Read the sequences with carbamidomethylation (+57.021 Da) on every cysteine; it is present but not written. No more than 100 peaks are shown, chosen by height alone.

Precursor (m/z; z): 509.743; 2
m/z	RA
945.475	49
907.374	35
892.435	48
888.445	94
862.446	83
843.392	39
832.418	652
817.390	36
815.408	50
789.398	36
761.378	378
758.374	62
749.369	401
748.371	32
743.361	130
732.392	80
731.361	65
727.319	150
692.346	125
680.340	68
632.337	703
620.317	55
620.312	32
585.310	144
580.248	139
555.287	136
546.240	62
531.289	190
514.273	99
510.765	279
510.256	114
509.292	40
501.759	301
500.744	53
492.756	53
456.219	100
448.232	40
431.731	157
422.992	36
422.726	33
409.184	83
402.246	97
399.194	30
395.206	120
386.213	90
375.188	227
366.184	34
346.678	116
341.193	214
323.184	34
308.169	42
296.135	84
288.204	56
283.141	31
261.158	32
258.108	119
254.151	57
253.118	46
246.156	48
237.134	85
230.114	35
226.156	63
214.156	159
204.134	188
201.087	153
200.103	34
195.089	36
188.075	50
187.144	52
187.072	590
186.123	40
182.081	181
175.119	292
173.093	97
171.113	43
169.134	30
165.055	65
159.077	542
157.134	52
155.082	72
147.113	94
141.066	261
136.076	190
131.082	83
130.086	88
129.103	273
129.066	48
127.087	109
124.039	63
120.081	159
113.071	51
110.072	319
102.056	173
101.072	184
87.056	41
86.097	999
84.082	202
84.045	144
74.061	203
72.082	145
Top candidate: GEAETENIR (very high, 99%)
Modified residues: none | Calculated monoisotopic mass: 1017.4727 Da | Intensity explained: 39% | Bonds covered: 7 of 8 | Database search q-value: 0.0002 | Neutral mass: 1017.471 Da | Order taken from the database: G1-E2
Assigned peaks: 74.061 is imm(T), 84.045 is imm(E-H2O), 86.097 is imm(L/I), 87.056 is imm(N), 102.056 is imm(E), 159.077 is a2, 175.119 is y1, 187.072 is b2, 188.075 is b2 isotope, 230.114 is a3, 258.108 is b3, 288.204 is y2, 402.246 is y3, 500.744 is precursor-H2O++, 531.289 is y4, 632.337 is y5, 761.378 is y6, 832.418 is y7

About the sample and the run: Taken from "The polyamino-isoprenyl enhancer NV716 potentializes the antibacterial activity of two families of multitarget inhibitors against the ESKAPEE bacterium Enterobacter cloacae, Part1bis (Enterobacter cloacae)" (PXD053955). organism=Enterobacter cloacae. Digested with trypsin. Data acquired on Q Exactive Plus. The software merged each recognised isotope cluster into one peak at charge 1.